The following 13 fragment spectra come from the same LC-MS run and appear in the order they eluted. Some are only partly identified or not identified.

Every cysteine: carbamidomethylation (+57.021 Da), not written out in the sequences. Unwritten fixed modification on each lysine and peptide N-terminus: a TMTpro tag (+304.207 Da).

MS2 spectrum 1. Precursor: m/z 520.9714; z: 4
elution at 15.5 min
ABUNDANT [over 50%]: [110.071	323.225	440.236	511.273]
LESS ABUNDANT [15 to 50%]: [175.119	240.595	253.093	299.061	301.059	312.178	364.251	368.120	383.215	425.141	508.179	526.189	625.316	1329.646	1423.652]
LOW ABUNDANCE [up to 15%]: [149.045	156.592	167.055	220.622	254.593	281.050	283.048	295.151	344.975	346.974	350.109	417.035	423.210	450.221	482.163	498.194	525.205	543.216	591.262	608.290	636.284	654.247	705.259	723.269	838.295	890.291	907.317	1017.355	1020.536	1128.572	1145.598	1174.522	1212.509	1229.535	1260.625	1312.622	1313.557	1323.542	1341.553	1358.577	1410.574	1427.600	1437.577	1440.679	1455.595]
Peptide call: HDDGTQS[+79.9663]DSENAGAHR (prob. 0.35); else HDDGTQSDS[+79.9663]ENAGAHR (prob. 0.30); else HDDGT[+79.9663]QSDSENAGAHR (prob. 0.25)
Positional isomers that this scan does not fully resolve.
Annotation (best match): 440.236 -> y4+; 110.071 -> H immonium; 511.273 -> y5+; 175.119 -> y1+; 625.316 -> y6+; 383.215 -> y3+; 312.178 -> y2+; 1358.577 -> b10-H3PO4+; 608.290 -> y6-NH3+; 1229.535 -> b9-H3PO4+; 220.622 -> y4++; 295.151 -> y2-NH3+; 423.210 -> y4-NH3+; 156.592 -> y2++

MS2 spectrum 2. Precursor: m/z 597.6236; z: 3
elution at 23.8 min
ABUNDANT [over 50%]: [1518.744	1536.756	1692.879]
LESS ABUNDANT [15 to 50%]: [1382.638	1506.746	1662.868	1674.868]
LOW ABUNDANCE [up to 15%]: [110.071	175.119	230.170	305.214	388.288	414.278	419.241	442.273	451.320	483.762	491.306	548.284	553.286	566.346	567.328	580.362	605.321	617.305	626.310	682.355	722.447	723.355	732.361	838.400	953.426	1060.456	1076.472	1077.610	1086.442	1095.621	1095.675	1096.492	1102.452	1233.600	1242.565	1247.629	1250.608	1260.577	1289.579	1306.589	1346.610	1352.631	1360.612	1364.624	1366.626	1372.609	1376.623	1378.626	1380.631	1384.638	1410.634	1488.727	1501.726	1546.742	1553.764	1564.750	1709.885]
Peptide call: HS[+79.9663]SEEDRDK (prob. 0.55); else HSS[+79.9663]EEDRDK (prob. 0.35)
Positional isomers that this scan does not fully resolve.
Annotation (best match): 442.273 -> b1+; 722.447 -> y3+; 451.320 -> y1+; 419.241 -> y4++; 305.214 -> whole tag; 1242.565 -> b8-H3PO4+; 414.278 -> a1+; 566.346 -> y2+; 483.762 -> y5++; 626.310 -> y8-H3PO4++; 110.071 -> H immonium; 548.284 -> y6++

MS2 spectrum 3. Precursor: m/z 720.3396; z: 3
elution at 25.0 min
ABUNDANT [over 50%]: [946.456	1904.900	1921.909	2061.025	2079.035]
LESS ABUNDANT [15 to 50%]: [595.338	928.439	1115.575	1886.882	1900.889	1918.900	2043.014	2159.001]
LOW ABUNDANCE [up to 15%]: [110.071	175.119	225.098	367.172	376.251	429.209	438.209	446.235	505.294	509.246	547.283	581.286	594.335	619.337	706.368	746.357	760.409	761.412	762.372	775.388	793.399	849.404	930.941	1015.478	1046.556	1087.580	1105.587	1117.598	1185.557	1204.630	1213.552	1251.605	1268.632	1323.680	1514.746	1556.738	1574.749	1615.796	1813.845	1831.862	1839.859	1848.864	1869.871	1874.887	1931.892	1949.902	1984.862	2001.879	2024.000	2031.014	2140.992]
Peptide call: AENSSPRS[+79.9663]PSSQTPSSR (prob. 0.99)
Annotation: 946.456 -> y9+; 2159.001 -> p+; 1115.575 -> b8-H3PO4+; 928.439 -> y9-H2O+; 1046.556 -> b7+; 446.235 -> y4+; 793.399 -> b5+; 1015.478 -> y10-H3PO4+; 175.119 -> y1+; 429.209 -> y4-NH3+; 1556.738 -> y15-H3PO4+; 762.372 -> y7+; 547.283 -> y5+; 505.294 -> b2+; 619.337 -> b3+; 1615.796 -> b13-H3PO4+; 775.388 -> b5-H2O+; 1268.632 -> y12-H3PO4+; 706.368 -> b4+; 376.251 -> b1+; 1213.552 -> b8+; 1185.557 -> a8+; 849.404 -> y8+; 1514.746 -> b12-H3PO4+

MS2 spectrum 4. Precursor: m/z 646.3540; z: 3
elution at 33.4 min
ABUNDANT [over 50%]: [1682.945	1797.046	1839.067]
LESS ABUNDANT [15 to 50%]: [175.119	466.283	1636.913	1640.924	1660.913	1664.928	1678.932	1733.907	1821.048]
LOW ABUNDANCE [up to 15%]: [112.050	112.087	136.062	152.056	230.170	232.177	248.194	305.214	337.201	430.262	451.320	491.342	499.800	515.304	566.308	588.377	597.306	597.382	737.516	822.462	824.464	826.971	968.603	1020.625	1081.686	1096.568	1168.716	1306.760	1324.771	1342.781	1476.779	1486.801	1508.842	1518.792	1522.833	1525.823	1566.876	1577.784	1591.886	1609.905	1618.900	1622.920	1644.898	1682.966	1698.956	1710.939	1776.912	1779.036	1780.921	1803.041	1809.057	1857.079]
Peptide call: KSGSISSS[+79.9663]PSRR (prob. 0.40); else KSGSISS[+79.9663]SPSRR (prob. 0.30); else KSGSISSSPS[+79.9663]RR (prob. 0.15)
Positional isomers that this scan does not fully resolve.
Annotation (best match): 175.119 -> y1+; 305.214 -> whole tag; 1324.771 -> b8-H3PO4+; 515.304 -> y4+; 1508.842 -> b10-H3PO4+; 1168.716 -> b6+; 737.516 -> b1+; 1081.686 -> b5+; 112.087 -> R-NH3 immonium; 968.603 -> b4+

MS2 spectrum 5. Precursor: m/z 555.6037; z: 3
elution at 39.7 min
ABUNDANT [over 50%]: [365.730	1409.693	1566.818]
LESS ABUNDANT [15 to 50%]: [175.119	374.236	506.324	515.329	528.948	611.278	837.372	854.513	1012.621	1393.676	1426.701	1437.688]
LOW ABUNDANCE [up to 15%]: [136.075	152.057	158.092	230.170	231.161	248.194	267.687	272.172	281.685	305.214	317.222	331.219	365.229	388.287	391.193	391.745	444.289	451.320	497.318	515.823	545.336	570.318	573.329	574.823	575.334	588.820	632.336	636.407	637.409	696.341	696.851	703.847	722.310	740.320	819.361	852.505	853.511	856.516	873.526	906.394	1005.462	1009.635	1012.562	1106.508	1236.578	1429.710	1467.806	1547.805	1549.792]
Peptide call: RTVS[+79.9663]PEGYSER (prob. 0.99)
Annotation: 365.730 -> b4-H3PO4++; 837.372 -> y7+; 175.119 -> y1+; 611.278 -> y5+; 305.214 -> whole tag; 740.320 -> y6+; 1106.508 -> y10-H3PO4+; 696.851 -> b10-H3PO4++; 281.685 -> b2++; 906.394 -> y8-H3PO4+; 231.161 -> b1++; 158.092 -> y1-NH3+; 545.336 -> b2-NH3+; 588.820 -> b8-H3PO4++; 331.219 -> b3++; 632.336 -> b9-H3PO4++; 1005.462 -> y9-H3PO4+; 722.310 -> y6-H2O+; 136.075 -> Y immonium; 819.361 -> y7-H2O+; 391.193 -> y3+

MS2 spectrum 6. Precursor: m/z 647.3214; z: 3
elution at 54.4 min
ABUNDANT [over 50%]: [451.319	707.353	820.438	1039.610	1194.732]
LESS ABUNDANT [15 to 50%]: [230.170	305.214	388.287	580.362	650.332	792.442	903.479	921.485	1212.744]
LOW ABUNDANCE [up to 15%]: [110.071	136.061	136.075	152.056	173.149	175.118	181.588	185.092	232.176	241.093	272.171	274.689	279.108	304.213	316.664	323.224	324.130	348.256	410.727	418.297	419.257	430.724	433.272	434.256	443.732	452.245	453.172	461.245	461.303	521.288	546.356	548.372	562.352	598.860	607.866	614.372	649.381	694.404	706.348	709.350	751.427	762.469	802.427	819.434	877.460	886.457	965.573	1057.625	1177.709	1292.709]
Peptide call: ESEGLTTS[+79.9663]GNEK (prob. 0.75); else ESEGLTT[+79.9663]SGNEK (prob. 0.25)
Positional isomers that this scan does not fully resolve.
Annotation (best match): 707.353 -> b4+; 451.319 -> y1+; 820.438 -> b5+; 580.362 -> y2+; 305.214 -> whole tag; 903.479 -> b6-H2O+; 792.442 -> a5+; 921.485 -> b6+; 650.332 -> b3+; 434.256 -> b1+; 562.352 -> y2-H2O+; 694.404 -> y3+; 521.288 -> b2+; 751.427 -> y4+; 410.727 -> y5-H3PO4++; 802.427 -> b5-H2O+

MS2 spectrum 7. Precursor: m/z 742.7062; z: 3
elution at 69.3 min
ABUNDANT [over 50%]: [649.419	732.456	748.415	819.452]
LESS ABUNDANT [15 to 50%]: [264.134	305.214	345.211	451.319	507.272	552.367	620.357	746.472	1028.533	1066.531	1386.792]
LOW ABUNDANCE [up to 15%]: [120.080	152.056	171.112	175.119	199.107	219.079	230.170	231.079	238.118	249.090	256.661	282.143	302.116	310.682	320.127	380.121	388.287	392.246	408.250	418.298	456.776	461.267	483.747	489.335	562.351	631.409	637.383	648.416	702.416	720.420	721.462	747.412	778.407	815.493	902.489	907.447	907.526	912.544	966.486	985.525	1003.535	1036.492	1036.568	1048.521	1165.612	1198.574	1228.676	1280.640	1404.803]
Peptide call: SDLQAM[+15.9949]TMPTT[+79.9663]PTK (prob. 0.95)
Annotation: 649.419 -> y3+; 732.456 -> y4-H3PO4+; 748.415 -> b4+; 819.452 -> b5+; 451.319 -> y1+; 507.272 -> b2+; 620.357 -> b3+; 1028.533 -> y6+; 552.367 -> y2+; 305.214 -> whole tag; 966.486 -> b6+; 302.116 -> internal-AM[+15.9949]T-H2O; 380.121 -> internal-PTT[+79.9663]; 231.079 -> internal-M[+15.9949]T-H2O; 902.489 -> b6-CH4SO+; 1003.535 -> b7-CH4SO+; 720.420 -> a4+; 199.107 -> internal-PT; 392.246 -> b1+; 1198.574 -> b8+; 320.127 -> internal-AM[+15.9949]T; 631.409 -> y3-H2O+; 219.079 -> internal-AM[+15.9949]; 171.112 -> internal-PT-CO; 249.090 -> internal-M[+15.9949]T

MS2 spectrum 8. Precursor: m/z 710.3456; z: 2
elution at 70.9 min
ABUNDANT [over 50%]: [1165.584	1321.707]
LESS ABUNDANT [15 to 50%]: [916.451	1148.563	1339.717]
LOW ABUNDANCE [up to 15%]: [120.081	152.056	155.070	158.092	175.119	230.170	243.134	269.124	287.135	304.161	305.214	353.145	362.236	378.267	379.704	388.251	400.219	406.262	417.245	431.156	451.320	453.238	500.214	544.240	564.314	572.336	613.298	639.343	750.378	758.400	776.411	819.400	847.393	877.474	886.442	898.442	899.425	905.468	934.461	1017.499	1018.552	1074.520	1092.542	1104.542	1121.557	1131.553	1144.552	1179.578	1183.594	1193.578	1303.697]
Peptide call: TPS[+79.9663]GEFLER (prob. 0.95)
Annotation: 916.451 -> y8-H3PO4+; 406.262 -> b1+; 175.119 -> y1+; 564.314 -> y4+; 758.400 -> b5-H3PO4+; 750.378 -> y6+; 905.468 -> b6-H3PO4+; 120.081 -> F immonium; 305.214 -> whole tag; 378.267 -> a1+; 287.135 -> y2-NH3+; 572.336 -> b3-H3PO4+; 400.219 -> y3-NH3+; 1018.552 -> b7-H3PO4+; 304.161 -> y2+; 417.245 -> y3+; 819.400 -> y7-H3PO4+; 158.092 -> y1-NH3+

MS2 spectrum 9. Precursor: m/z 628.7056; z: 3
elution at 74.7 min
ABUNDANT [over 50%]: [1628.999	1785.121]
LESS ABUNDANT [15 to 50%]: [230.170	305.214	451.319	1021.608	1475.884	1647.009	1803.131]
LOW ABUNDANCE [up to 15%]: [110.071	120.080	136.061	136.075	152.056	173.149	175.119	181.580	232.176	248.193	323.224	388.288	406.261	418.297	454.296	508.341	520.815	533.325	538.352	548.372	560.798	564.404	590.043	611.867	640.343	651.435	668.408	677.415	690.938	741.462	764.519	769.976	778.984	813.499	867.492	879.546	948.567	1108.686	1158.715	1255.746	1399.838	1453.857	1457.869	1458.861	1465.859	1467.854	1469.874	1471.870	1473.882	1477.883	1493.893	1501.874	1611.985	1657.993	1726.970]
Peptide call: TKS[+79.9663]DLSLK (prob. 0.90)
Annotation: 451.319 -> y1+; 305.214 -> whole tag; 764.519 -> y4+; 564.404 -> y2+; 651.435 -> y3+; 406.261 -> b1+; 454.296 -> b3-H3PO4++; 948.567 -> y6-H3PO4+; 611.867 -> b6-H3PO4++; 560.798 -> b4++; 879.546 -> y5+; 690.938 -> y7-H3PO4++; 668.408 -> b7-H3PO4++

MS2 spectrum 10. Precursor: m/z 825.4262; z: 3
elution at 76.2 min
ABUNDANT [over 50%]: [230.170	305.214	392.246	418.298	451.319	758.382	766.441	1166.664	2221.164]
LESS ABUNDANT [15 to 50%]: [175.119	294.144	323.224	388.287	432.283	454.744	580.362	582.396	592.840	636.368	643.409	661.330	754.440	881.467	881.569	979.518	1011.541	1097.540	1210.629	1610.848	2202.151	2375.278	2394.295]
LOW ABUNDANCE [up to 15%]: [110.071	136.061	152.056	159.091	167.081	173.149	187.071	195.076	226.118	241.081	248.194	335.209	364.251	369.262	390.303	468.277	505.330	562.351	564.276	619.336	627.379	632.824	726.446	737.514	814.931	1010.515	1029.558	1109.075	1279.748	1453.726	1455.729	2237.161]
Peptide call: KGS[+79.9663]STDISEDWEK (prob. 0.55); else KGSS[+79.9663]TDISEDWEK (prob. 0.30); else KGSST[+79.9663]DISEDWEK (prob. 0.10)
Positional isomers that this scan does not fully resolve.
Annotation (best match): 451.319 -> y1+; 1166.664 -> b6-H3PO4+; 305.214 -> whole tag; 766.441 -> y3+; 1610.848 -> b10-H3PO4+; 580.362 -> y2+; 1097.540 -> y6+; 881.467 -> y4+; 1210.629 -> y7+; 432.283 -> b3-H3PO4++; 1279.748 -> b7-H3PO4+; 562.351 -> y2-H2O+; 632.824 -> b6++; 737.514 -> b1+; 1010.515 -> y5+; 369.262 -> b1++; 159.091 -> W immonium

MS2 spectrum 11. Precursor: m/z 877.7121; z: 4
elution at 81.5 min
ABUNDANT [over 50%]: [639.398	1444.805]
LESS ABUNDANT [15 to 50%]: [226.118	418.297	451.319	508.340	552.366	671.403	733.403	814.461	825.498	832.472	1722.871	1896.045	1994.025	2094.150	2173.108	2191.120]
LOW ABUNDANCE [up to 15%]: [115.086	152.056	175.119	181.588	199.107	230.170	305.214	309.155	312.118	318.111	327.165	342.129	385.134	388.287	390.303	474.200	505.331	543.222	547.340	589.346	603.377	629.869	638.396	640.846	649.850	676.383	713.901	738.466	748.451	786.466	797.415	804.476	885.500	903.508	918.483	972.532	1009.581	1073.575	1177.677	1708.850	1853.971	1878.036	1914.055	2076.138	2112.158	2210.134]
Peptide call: LSVGSVSSRPST[+79.9663]PTLGTPTPQTM[+15.9949]SVSTK (prob. 0.45); else LSVGSVSSRPS[+79.9663]TPTLGTPTPQTM[+15.9949]SVSTK (prob. 0.30); else LSVGSVSSRPSTPTLGT[+79.9663]PTPQTM[+15.9949]SVSTK (prob. 0.10); else LSVGSVSSRPSTPTLGTPT[+79.9663]PQTM[+15.9949]SVSTK (prob. 0.05)
Positional isomers that this scan does not fully resolve.
Annotation (best match): 1444.805 -> b12-H3PO4+; 639.398 -> y3+; 451.319 -> y1+; 1994.025 -> b17-H2O+; 552.366 -> y2+; 418.297 -> b1+; 825.498 -> y5+; 226.118 -> internal-PQ; 1722.871 -> b14-H2O+; 305.214 -> whole tag; 2112.158 -> b19-H3PO4+; 738.466 -> y4+; 649.850 -> y9++; 309.155 -> internal-TPQ-H2O; 1914.055 -> b17-H3PO4+; 327.165 -> internal-TPQ; 589.346 -> b9++; 918.483 -> b15-H2O++; 1853.971 -> b15+; 2210.134 -> b19+; 640.846 -> y9-H2O++; 390.303 -> a1+; 505.331 -> b2+; 972.532 -> y6+; 748.451 -> b5+; 1009.581 -> y7-CH4SO+; 1073.575 -> y7+; 199.107 -> internal-PT; 1177.677 -> b9+; 474.200 -> internal-PQTM[+15.9949]

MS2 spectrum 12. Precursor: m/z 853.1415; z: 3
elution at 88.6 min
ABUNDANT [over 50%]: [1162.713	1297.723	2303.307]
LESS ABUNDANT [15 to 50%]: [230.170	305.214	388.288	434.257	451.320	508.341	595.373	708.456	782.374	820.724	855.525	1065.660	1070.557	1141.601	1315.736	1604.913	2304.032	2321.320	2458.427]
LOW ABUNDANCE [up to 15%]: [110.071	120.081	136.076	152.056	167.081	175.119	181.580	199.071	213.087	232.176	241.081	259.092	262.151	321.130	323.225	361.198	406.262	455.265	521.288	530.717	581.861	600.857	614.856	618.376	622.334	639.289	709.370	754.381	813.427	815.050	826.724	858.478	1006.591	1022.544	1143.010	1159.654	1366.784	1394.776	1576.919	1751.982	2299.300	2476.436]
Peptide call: ESTSSKS[+79.9663]PPIFLSGK (prob. 0.95)
Annotation: 1297.723 -> b7-H3PO4+; 1162.713 -> y8+; 595.373 -> y3+; 451.320 -> y1+; 855.525 -> y5+; 508.341 -> y2+; 708.456 -> y4+; 1604.913 -> b10-H3PO4+; 1065.660 -> y7+; 305.214 -> whole tag; 434.257 -> b1+; 1394.776 -> b8-H3PO4+; 614.856 -> b6++; 1751.982 -> b11-H3PO4+; 622.334 -> b3+; 120.081 -> F immonium; 581.861 -> y8++; 455.265 -> internal-PPIF; 709.370 -> b4+; 406.262 -> a1+; 521.288 -> b2+

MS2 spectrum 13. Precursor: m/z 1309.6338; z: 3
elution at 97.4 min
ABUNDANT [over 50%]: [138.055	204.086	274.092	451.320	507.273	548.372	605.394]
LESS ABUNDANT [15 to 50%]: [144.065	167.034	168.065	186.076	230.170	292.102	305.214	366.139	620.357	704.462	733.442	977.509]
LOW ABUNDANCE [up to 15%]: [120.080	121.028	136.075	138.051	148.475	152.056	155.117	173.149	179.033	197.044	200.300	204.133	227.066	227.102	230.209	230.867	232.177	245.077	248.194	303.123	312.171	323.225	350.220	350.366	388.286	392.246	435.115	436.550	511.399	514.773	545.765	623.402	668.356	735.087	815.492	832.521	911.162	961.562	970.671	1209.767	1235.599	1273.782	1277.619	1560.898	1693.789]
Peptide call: SDLIEDEELEDTGKGS[+79.9663]EDEWEQVGPK (prob. 0.85); else SDLIEDEELEDT[+79.9663]GKGSEDEWEQVGPK (prob. 0.15)
Positional isomers that this scan does not fully resolve.
Annotation (best match): 605.394 -> y3+; 548.372 -> y2+; 507.273 -> b2+; 451.320 -> y1+; 620.357 -> b3+; 305.214 -> whole tag; 977.509 -> b6+; 733.442 -> b4+; 704.462 -> y4+; 392.246 -> b1+; 815.492 -> y5-NH3+; 1235.599 -> b8+; 961.562 -> y6+; 1693.789 -> b12+; 832.521 -> y5+

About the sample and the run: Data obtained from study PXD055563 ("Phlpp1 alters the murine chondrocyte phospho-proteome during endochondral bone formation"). The analysed material came from Mus musculus. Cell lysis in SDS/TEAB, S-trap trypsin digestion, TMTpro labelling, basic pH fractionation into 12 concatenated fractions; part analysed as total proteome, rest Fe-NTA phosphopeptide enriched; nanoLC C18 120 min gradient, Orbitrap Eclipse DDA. Recorded for this sample: material: chondrocytes; extract: phosphopeptide enriched (Fe-NTA); fraction: 08. Proteolysis: trypsin.